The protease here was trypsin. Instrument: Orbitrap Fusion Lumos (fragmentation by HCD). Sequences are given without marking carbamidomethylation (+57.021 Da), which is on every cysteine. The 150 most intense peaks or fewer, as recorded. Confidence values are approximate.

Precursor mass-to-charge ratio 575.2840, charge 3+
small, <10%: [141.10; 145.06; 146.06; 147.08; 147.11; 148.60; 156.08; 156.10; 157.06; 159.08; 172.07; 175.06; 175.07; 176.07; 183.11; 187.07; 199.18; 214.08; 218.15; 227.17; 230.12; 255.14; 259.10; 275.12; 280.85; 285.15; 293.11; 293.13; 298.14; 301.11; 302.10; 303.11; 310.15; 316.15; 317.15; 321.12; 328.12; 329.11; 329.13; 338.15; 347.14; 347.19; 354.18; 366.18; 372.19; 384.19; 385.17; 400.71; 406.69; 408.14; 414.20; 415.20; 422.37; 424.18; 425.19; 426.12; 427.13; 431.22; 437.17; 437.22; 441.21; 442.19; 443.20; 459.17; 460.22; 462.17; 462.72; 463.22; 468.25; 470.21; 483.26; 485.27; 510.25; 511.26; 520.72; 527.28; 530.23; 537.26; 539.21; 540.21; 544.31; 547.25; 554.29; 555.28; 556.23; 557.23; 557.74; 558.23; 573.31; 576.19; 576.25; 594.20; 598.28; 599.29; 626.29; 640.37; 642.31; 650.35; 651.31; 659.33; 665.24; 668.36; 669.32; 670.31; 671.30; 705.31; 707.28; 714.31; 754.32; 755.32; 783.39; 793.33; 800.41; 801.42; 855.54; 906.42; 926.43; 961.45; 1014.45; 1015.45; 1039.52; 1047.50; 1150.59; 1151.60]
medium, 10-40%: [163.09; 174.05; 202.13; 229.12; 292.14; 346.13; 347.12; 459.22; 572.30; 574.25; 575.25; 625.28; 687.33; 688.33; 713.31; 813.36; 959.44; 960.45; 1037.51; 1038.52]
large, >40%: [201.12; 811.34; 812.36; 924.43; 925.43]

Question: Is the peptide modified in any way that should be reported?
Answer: No reportable modification.

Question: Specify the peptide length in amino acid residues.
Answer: 16 residues.

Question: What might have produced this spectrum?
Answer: {"DISSGNILLGEDYEAK": "99%"}

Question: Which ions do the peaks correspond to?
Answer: [(147.11, "y1"), (218.15, "y2"), (347.19, "y3"), (510.25, "y4"), (625.28, "y5"), (754.32, "y6"), (811.34, "y7"), (924.43, "y8"), (462.72, "y8^2+"), (1037.51, "y9"), (1150.59, "y10"), (229.12, "b2"), (316.15, "b3"), (687.33, "b7"), (800.41, "b8"), (793.33, "y7-18"), (906.42, "y8-18"), (298.14, "b3-18"), (385.17, "b4-18"), (442.19, "b5-18"), (556.23, "b6-18"), (669.32, "b7-18"), (670.31, "b7-17"), (783.39, "b8-17"), (201.12, "a2"), (659.33, "a7"), (145.06, "internal SG"), (147.08, "internal SS-28"), (157.06, "internal SS-18"), (159.08, "internal GE-28"), (172.07, "internal GN"), (175.07, "internal SS"), (187.07, "internal GE"), (199.18, "internal IL-28"), (227.17, "internal IL"), (259.10, "internal SGN"), (285.15, "internal GNI"), (293.11, "internal YE"), (302.10, "internal GED"), (346.13, "internal SSGN"), (372.19, "internal SGNI"), (408.14, "internal EDY"), (176.07, "internal SS 13C"), (202.13, "a2 13C"), (230.12, "b2 13C"), (347.14, "internal SSGN 13C"), (511.26, "y4 13C"), (626.29, "y5 13C"), (688.33, "b7 13C"), (755.32, "y6 13C"), (801.42, "b8 13C"), (925.43, "y8 13C"), (926.43, "y8 13C2"), (1038.52, "y9 13C"), (1039.52, "y9 13C2"), (1151.60, "y10 13C")]

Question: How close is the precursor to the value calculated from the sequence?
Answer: The computed m/z is 575.2843; the error is therefore -0.6 ppm.

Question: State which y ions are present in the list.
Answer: y1, y2, y3, y4, y5, y6, y7, y8, y9 and y10.